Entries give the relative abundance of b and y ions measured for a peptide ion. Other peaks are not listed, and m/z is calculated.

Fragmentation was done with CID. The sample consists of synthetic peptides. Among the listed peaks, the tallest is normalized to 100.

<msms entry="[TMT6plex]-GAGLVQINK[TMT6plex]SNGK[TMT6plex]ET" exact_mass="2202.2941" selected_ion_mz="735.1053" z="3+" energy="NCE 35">
<mass_to_charge>287.19 358.23 415.25 528.33 606.37 611.36 627.40 663.39 668.39 670.43 713.94 724.93 755.46 770.96 777.43 788.96 799.47 838.49 864.46 868.55 895.03 923.54 959.06 978.10 982.59 1335.76</mass_to_charge>
<int>6 4 8 26 6 19 23 15 25 32 100 13 17 17 8 21 6 23 26 11 4 26 6 4 8 6</int>
<annotation>"b1" "b2" "b3" "b4" "y3" "y7²⁺" "b5" "y4" "y8²⁺" "b9²⁺" "b10²⁺" "y9²⁺" "b6" "b11²⁺" "y5" "y10²⁺" "b12²⁺" "y11²⁺" "y6" "b7" "y12²⁺" "y13²⁺" "y14²⁺" "b13²⁺" "b8" "y8"</annotation>
</msms>

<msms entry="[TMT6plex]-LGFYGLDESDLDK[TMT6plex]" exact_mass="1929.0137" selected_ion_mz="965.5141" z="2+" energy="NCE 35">
<mass_to_charge>343.25 376.28 400.28 491.30 547.34 604.39 710.41 719.41 767.43 806.45 880.51 935.49 995.54 1050.52 1124.58 1163.60 1211.61 1220.62 1326.64 1383.68 1439.73 1530.75 1554.75 1587.77</mass_to_charge>
<int>9 71 11 8 27 63 25 8 17 26 20 68 99 27 22 6 7 40 86 30 10 8 100 29</int>
<annotation>"b1" "y1" "b2" "y2" "b3" "y3" "b4" "y4" "b5" "y5" "b6" "y6" "b7" "y7" "b8" "y8" "b9" "y9" "b10" "y10" "b11" "y11" "b12" "y12"</annotation>
</msms>

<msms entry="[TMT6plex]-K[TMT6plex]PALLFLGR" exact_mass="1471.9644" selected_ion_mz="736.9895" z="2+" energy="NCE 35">
<mass_to_charge>232.14 246.65 345.22 395.25 434.80 491.35 492.29 564.88 587.43 605.38 621.42 649.93 684.48 718.46 755.52 789.50 868.60 886.55 981.69 1128.75 1241.84 1298.86</mass_to_charge>
<int>1 1 2 2 10 45 8 43 65 5 27 14 3 8 4 3 10 100 11 9 5 11</int>
<annotation>"y2" "y4²⁺" "y3" "y7²⁺" "b4²⁺" "b5²⁺" "y4" "b6²⁺" "b1" "y5" "b7²⁺" "b8²⁺" "b2" "y6" "b3" "y7" "b4" "y8" "b5" "b6" "b7" "b8"</annotation>
</msms>

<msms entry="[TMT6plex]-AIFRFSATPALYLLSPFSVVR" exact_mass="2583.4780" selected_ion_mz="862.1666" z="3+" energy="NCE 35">
<mass_to_charge>301.21 359.23 396.22 414.29 460.29 511.80 561.36 562.33 607.36 610.85 646.37 647.38 682.90 702.91 704.41 717.46 731.43 781.95 784.45 791.44 817.47 840.99 897.53 904.53 934.52 941.05 951.56 1012.57 1017.61 1022.60 1086.10 1106.62 1123.65 1142.65 1156.16 1180.67 1205.69 1291.74 1293.76 1364.79 1404.82 1461.85 1567.88</mass_to_charge>
<int>1 2 2 2 2 3 1 5 3 3 22 4 4 50 31 1 11 2 42 42 8 100 23 33 2 31 1 3 16 3 1 6 7 5 2 15 6 2 4 2 5 3 4</int>
<annotation>"b1" "b4²⁺" "y7²⁺" "b2" "y4" "b7²⁺" "b3" "b8²⁺" "y5" "b9²⁺" "b10²⁺" "y11²⁺" "y12²⁺" "b11²⁺" "y6" "b4" "y13²⁺" "y14²⁺" "b12²⁺" "y7" "y15²⁺" "b13²⁺" "b14²⁺" "y8" "y17²⁺" "b15²⁺" "b6" "y18²⁺" "y9" "b7" "y19²⁺" "b18²⁺" "b8" "y20²⁺" "b19²⁺" "y10" "b20²⁺" "b10" "y11" "y12" "b11" "y13" "b12"</annotation>
</msms>

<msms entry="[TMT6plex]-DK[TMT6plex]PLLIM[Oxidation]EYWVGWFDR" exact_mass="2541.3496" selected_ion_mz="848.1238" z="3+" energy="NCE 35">
<mass_to_charge>345.20 351.73 437.21 456.80 513.34 569.88 623.29 643.40 680.32 702.46 707.92 759.35 779.38 789.45 799.51 815.89 882.49 912.59 932.03 960.54 965.46 1025.68 1053.58 1099.59 1128.53 1138.76 1184.63 1257.57 1404.60</mass_to_charge>
<int>22 11 11 33 78 100 22 44 78 44 67 22 67 100 22 56 44 11 22 22 67 22 11 44 33 11 44 22 11</int>
<annotation>"b1" "b2²⁺" "y3" "b4²⁺" "b5²⁺" "b6²⁺" "y4" "b7²⁺" "y5" "b2" "b8²⁺" "y11²⁺" "y6" "b9²⁺" "b3" "y12²⁺" "b10²⁺" "b4" "b11²⁺" "b12²⁺" "y7" "b5" "b13²⁺" "y15²⁺" "y8" "b6" "b15²⁺" "y9" "y10"</annotation>
</msms>

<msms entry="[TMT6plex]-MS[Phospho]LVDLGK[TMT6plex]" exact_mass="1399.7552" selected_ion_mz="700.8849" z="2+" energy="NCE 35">
<mass_to_charge>361.21 376.28 433.30 528.21 546.38 641.29 661.41 740.36 760.48 855.39 873.56 968.47 1025.49 1040.56</mass_to_charge>
<int>9 12 15 7 59 4 100 15 18 19 28 6 3 2</int>
<annotation>"b1" "y1" "y2" "b2" "y3" "b3" "y4" "b4" "y5" "b5" "y6" "b6" "b7" "y7"</annotation>
</msms>